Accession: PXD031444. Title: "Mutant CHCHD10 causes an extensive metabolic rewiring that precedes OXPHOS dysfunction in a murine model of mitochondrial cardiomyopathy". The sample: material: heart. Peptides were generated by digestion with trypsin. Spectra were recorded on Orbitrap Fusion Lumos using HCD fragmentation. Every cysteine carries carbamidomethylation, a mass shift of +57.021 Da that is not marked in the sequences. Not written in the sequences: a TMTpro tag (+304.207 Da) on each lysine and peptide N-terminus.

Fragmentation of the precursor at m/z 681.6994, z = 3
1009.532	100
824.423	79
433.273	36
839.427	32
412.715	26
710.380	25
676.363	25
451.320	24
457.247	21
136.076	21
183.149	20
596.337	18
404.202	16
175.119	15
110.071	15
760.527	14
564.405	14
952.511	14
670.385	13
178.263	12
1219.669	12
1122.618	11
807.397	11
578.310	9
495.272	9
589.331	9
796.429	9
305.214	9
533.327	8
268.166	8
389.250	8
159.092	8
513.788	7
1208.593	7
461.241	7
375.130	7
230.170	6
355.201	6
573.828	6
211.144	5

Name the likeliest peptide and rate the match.
QYNNPIGLYSAETLR
Posterior probability: 99%
Alternative assignments: none found

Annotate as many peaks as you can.
136.08 is Y immonium; 175.12 is y1; 183.15 is internal PI-CO; 211.14 is internal PI; 268.17 is internal PIG; 305.21 is cleaved tag; 389.25 is y3; 433.27 is b1; 589.33 is y5; 596.34 is b2; 676.36 is y6; 710.38 is b3; 796.43 is a4; 807.40 is b4-NH3; 824.42 is b4; 839.43 is y7; 952.51 is y8; 1009.53 is y9; 1122.62 is y10; 1219.67 is y11

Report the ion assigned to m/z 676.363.
At m/z 676.363 the ion is y6, which denotes the last 6 residues (SAETLR), charge 1+.